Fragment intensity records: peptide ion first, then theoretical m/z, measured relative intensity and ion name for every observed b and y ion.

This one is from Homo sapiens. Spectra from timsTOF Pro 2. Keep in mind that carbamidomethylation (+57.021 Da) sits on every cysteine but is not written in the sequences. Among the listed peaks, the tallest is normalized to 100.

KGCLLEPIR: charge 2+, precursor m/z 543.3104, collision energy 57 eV
175.119 63 y1+
288.203 22 y2+
385.256 100 y3+
514.298 23 y4+
572.323 18 b5+
627.382 34 y5+
701.365 42 b6+
798.418 36 b7+
900.497 23 y7+
911.502 24 b8+

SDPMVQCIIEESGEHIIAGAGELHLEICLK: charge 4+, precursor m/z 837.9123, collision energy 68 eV
203.066 40 b2+
260.197 26 y2+
300.119 39 b3+
420.228 88 y3+
431.159 14 b4+
456.752 25 y7++
513.294 37 y8++
530.228 29 b5+
533.312 22 y4+
606.326 35 y10++
641.845 23 y11++
662.354 100 y5+
705.874 21 y13++
762.416 42 y14++
775.438 32 y6+
818.317 4 b7+
818.958 29 y15++
887.488 29 y16++
912.497 24 y7+
931.401 29 b8+
980.520 26 y18++
1024.036 21 y19++
1025.581 20 y8+
1069.498 24 b20++
1088.557 34 y20++
1153.078 25 y21++
1154.624 26 y9+
1209.620 21 y22++
1211.645 28 y10+
1266.162 26 y23++
1282.682 18 y11+
1339.704 18 y12+
1346.178 14 y24++
1410.741 31 y13+
1523.825 16 y14+
1636.909 12 y15+

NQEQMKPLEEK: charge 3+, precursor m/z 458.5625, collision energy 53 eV
243.109 23 b2+
276.155 27 y2+
372.151 23 b3+
405.198 23 y3+
518.282 56 y4+
615.335 100 y5+
743.430 17 y6+
759.345 5 b6+

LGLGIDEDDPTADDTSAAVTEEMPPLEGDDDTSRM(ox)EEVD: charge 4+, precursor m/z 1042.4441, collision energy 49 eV
134.045 100 y1+
171.113 15 b2+
233.113 36 y2+
341.218 19 b4+
454.302 14 b5+
491.198 2 y4+
569.329 14 b6+
638.234 11 y5+
698.372 12 b7+
757.283 21 y13++
794.335 10 y6+
813.399 12 b8+
862.352 22 y15++
881.367 5 y7+
910.878 13 y16++
928.426 21 b9+
976.398 3 y17++
982.415 19 y8+
1025.479 16 b10+
1097.442 7 y9+
1126.526 9 b11+
1197.563 7 b12+
1205.499 5 y21++
1212.469 9 y10+
1276.536 11 y23++
1312.590 11 b13+
1327.495 12 y11+
1370.576 4 y25++
1384.517 7 y12+
1427.617 6 b14+
1513.559 8 y13+
1528.665 3 b15+
1571.645 5 y29++
1615.697 2 b16+
1626.644 5 y14+
1723.696 8 y15+
1757.771 11 b18+
1820.749 6 y16+
1998.828 11 y37++

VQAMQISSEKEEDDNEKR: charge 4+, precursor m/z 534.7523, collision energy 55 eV
175.119 27 y1+
228.134 48 b2+
299.171 26 b3+
303.214 56 y2+
430.212 15 b4+
432.257 17 y3+
546.299 71 y4+
558.270 14 b5+
581.770 18 y9++
646.292 8 y10++
661.326 100 y5+
689.808 10 y11++
733.324 32 y12++
776.353 32 y6+
905.396 42 y7+
917.394 11 b16++
1034.438 67 y8+
1162.533 31 y9+
1291.576 19 y10+
1378.608 17 y11+
1465.640 8 y12+
1578.724 16 y13+

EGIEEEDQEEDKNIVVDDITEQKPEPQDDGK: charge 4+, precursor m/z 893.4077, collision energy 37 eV
147.113 19 y1+
187.071 100 b2+
204.134 42 y2+
319.161 19 y3+
429.198 27 b4+
434.188 24 y4+
507.249 34 y9++
558.241 21 b5+
562.247 4 y5+
659.299 74 y6+
686.323 10 y12++
742.865 28 y13++
788.342 24 y7+
800.378 13 y14++
885.395 100 y8+
907.426 12 y16++
1013.490 39 y9+
1013.502 34 y18++
1141.548 18 y10+
1256.606 25 y22++
1270.591 24 y11+
1371.639 10 y12+
1431.576 15 b12+
1484.723 16 y13+
1545.619 9 b13+
1599.750 19 y14+
1658.703 12 b14+
1714.777 4 y15+
1813.845 9 y16+
1912.913 6 y17+

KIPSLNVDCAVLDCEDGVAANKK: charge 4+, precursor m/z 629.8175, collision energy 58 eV
242.186 41 b2+
275.208 22 y2+
327.203 46 b6++
389.251 46 y3+
426.271 48 b4+
460.288 46 y4+
531.325 100 y5+
539.355 34 b5+
603.775 30 y11++
653.398 28 b6+
687.415 42 y7+
752.466 27 b7+
802.442 36 y8+
867.493 22 b8+
931.484 14 y9+
1027.524 14 b9+
1091.515 27 y10+
1206.542 18 y11+
1319.626 20 y12+